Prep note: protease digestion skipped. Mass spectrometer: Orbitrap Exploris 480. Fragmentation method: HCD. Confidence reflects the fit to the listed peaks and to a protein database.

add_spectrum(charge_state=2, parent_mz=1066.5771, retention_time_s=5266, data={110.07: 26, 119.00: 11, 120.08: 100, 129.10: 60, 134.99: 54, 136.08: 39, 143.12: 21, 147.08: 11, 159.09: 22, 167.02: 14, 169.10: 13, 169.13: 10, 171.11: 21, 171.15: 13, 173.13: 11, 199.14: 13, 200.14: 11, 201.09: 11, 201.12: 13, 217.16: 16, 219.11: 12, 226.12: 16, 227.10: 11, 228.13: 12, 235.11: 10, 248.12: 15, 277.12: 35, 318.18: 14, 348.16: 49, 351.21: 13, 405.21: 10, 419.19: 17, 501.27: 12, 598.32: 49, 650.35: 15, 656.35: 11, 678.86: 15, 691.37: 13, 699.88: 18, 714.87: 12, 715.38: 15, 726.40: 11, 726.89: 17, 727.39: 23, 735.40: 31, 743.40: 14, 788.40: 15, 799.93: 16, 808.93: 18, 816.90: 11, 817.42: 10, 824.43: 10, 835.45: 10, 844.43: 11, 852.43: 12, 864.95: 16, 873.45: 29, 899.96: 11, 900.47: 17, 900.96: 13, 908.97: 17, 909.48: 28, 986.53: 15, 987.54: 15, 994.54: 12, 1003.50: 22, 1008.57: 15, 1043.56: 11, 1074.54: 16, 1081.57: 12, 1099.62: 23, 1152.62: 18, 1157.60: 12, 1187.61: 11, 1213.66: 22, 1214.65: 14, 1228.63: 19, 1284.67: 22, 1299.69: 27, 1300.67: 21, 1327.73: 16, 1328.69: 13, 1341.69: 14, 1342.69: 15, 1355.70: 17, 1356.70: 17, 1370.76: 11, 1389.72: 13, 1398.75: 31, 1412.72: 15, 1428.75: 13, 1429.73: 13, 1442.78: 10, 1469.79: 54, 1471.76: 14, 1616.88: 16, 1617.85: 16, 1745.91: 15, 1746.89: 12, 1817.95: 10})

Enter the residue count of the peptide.
Length: 21 residues.

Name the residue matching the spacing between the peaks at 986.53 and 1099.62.
The gap equals 113.09 and corresponds to leucine or isoleucine (L/I), which has a residue mass of 113.08.

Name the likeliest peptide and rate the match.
{"GIFSGPAISRINNAAFEAVVV": 0.99}

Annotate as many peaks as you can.
- y2, 217.16
- b2, 171.11
- b3, 318.18
- b4, 405.21
- b8, 743.40
- b10, 986.53
- b11, 1099.62
- b12, 1213.66
- b13, 1327.73
- b14, 1398.75
- b14²⁺, 699.88
- b15, 1469.79
- b15²⁺, 735.40
- b16, 1616.88
- b16²⁺, 808.93
- b17, 1745.91
- b17²⁺, 873.45
- b18²⁺, 908.97
- y2-H2O, 199.14
- b14-NH3²⁺, 691.37
- b15-H2O²⁺, 726.40
- b15-NH3²⁺, 726.89
- b16-H2O²⁺, 799.93
- b17-NH3²⁺, 864.95
- b18-H2O²⁺, 899.96
- b18-NH3²⁺, 900.47
- a2, 143.12
- a14, 1370.76
- internal GPA, 226.12
- internal AFE, 348.16
- F immonium, 120.08
- b15-NH3²⁺+i, 727.39
- b18²⁺+i, 909.48
- b10+i, 987.54

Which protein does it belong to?
Ribose-phosphate pyrophosphokinase 2 (PRPS2, P11908, Homo sapiens), residues 251 to 271.

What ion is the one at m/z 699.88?
The ion at m/z 699.88 is b14²⁺, corresponding to the first 14 residues (GIFSGPAISRINNA), charge 2+.